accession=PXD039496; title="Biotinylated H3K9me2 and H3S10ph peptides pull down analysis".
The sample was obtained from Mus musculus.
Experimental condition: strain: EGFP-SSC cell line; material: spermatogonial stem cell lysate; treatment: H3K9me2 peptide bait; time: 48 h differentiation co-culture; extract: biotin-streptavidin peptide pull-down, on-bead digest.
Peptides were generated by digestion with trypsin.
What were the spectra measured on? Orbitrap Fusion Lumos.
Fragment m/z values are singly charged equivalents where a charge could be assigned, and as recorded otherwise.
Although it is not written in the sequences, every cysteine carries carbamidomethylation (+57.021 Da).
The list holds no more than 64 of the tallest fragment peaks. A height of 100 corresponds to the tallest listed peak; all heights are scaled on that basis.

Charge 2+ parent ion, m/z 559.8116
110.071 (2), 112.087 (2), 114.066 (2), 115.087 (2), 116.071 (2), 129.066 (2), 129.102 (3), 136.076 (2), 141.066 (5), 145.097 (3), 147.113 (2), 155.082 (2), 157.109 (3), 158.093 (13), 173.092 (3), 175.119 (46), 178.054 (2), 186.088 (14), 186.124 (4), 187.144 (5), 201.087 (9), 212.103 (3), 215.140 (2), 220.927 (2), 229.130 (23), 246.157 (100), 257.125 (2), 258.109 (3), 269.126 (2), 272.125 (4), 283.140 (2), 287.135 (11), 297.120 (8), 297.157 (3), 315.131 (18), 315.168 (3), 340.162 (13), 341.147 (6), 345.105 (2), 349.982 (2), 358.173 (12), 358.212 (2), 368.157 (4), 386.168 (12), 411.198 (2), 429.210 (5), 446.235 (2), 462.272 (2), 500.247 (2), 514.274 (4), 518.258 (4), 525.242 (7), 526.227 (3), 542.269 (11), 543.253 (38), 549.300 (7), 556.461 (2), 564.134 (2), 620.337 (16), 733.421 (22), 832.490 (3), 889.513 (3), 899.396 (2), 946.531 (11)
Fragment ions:
175.119 y1
462.272 y4
549.300 y5
620.337 y6
733.421 y7
832.490 y8
889.513 y9
946.531 y10
173.092 b2
287.135 b4
157.109 y1-H2O
158.093 y1-NH3
358.212 y3-NH3
155.082 b2-H2O
212.103 b3-H2O
269.126 b4-H2O
145.097 a2
315.168 int(TGGV)
112.087 Imm-R-NH3
Best match: ATGGVLASSSLR
Conf.: secure, 99%
Close rivals: n/a
Formula: C46H83N15O17
Calculated monoisotopic mass: 1117.6091 Da
Share of listed intensity explained: 30%
Backbone bonds with an ion: 8 of 11
Protein match: Keratin, type II cuticular Hb4 (Krt84, Q99M73)
Position in protein: 530-541
Species: Mus musculus
Residues the ladder does not order: A1-T2, S9-L11